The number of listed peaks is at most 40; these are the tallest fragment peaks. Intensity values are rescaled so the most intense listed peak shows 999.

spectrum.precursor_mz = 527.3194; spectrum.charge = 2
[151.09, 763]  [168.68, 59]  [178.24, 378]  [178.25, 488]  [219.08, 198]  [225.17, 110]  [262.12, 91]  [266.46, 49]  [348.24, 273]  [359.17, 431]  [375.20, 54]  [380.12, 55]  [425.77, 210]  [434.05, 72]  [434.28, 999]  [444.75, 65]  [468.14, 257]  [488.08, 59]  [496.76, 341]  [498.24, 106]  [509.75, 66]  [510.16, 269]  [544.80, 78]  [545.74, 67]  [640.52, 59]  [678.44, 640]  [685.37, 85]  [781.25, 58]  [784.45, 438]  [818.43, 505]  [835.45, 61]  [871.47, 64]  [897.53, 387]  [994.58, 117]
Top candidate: RLVAVRPGW (0.99)
Modified residues: none
Mass error: -0.1 ppm
Intensity explained: 31%
Protein match: E3 ubiquitin-protein ligase NEURL1B (NEURL1B, A8MQ27)
Order not fixed by the main ion series: A4-R6, G8-W9
Annotated peaks:
262.12 y2
348.24 b6^2
359.17 y3
498.24 y4-17
678.44 b6-17
685.37 y6
784.45 y7
897.53 y8

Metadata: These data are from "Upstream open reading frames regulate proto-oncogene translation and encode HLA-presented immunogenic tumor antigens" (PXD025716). Sampled organism(s): Homo sapiens. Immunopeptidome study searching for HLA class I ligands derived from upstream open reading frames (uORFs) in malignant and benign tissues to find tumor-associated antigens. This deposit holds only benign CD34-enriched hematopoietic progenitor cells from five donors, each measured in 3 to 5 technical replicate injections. Sample details: material: CD34-enriched hematopoietic progenitor cells from mobilized blood; clinical group: benign (no hematological malignancy); extract: HLA class I peptides (W6/32 immunoaffinity); method: nano-LC-MS/MS, Orbitrap Fusion Lumos, CID, positive. The peptides were measured without protease digestion. The data were collected using CID fragmentation.